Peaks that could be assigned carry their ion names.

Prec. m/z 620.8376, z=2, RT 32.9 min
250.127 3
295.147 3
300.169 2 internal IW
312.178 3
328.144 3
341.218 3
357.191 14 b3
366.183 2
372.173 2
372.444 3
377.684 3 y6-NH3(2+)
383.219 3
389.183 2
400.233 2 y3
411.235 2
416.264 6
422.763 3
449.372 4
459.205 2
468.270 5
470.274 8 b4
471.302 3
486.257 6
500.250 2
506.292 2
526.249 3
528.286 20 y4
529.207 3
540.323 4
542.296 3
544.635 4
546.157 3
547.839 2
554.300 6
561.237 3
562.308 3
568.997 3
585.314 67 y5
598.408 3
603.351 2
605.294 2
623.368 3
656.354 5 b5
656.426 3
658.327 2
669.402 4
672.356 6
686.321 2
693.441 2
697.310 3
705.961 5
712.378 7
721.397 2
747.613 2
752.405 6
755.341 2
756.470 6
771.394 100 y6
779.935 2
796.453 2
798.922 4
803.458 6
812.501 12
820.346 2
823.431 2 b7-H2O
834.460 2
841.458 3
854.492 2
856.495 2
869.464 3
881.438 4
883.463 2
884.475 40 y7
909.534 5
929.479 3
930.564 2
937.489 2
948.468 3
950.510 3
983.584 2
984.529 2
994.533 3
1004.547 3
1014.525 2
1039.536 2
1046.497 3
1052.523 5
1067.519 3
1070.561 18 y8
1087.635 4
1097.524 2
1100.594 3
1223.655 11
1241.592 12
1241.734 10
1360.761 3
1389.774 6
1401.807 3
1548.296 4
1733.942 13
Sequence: GIWLWGQPQR
Estimated probability: 99%
Not ruled out: -
PTMs: none; Molecular formula: C59H85N17O13; Error: +7.5 ppm; Bonds covered: 6 of 9; Precursor neutral mass: 1239.661 Da; Order taken from the database: G1-I2, P8-R10

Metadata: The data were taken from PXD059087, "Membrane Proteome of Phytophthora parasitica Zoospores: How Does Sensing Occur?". Origin (species): Phytophthora nicotianae. Conditions of this sample: material: zoospore flagella membrane fraction; time: zoospore stage; medium: V8 liquid medium, then 2% water agar for 7 days, zoospores released in water; extract: membrane-enriched (Mem-PER), SDS-PAGE gel band in-gel tryptic digest. The digesting enzyme was trypsin. The data come from timsTOF Pro.